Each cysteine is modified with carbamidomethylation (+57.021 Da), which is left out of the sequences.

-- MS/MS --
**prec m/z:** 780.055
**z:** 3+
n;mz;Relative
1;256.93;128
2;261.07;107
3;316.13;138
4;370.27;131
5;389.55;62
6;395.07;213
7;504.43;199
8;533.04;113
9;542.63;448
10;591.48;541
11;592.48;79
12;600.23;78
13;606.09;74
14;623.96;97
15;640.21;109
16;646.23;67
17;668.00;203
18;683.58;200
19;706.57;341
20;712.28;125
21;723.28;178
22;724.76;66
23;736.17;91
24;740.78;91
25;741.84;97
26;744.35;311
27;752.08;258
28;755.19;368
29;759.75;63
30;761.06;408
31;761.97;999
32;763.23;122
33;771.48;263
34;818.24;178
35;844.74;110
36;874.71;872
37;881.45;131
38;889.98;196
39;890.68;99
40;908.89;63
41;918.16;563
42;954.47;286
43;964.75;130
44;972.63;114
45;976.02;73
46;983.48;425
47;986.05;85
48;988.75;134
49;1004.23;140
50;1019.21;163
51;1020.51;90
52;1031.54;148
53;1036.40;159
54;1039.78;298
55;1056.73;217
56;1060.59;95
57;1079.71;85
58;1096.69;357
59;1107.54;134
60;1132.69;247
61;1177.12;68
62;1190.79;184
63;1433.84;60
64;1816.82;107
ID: EMLGEGELISFQVSNLSDELK (very high)
Modifications: none
Formula: C101H164N24O37S
Calculated mass: 2337.1410 Da
Explained intensity: 44%
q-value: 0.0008
Observed mass: 2337.143 Da
Order taken from the database: E1-M2, G4-E5, G6-L8, S10-F11, E19-L20
Ion assignments: 261.07 (b2), 389.55 (y3), 504.43 (y4), 591.48 (y5), 592.48 (y5+i), 668.00 (b12(2+)), 740.78 (y13(2+)), 752.08 (b14-H2O(2+)), 761.06 (b14(2+)), 818.24 (b15(2+)), 874.71 (b16(2+)), 889.98 (y16(2+)), 908.89 (b17-H2O(2+)), 918.16 (b17(2+)), 954.47 (y17(2+) or b9-H2O), 972.63 (b9), 983.48 (y18(2+)), 1039.78 (y19(2+)), 1096.69 (b20(2+)), 1132.69 (y10), 1433.84 (b13)

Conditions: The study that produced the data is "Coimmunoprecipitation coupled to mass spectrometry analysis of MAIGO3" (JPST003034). Sample source (organism): Arabidopsis thaliana. The study seeks proteins that interact with MAIGO3, a plant-specific ER transmembrane protein that stabilizes Golgi-associated ER exit sites in Arabidopsis. GFP-MAIGO3 was immunoprecipitated and co-purified proteins were identified by mass spectrometry. Digestion protease: trypsin. Acquisition was done on LTQ Orbitrap. MS2 resolution: low (0.5 m/z tolerance).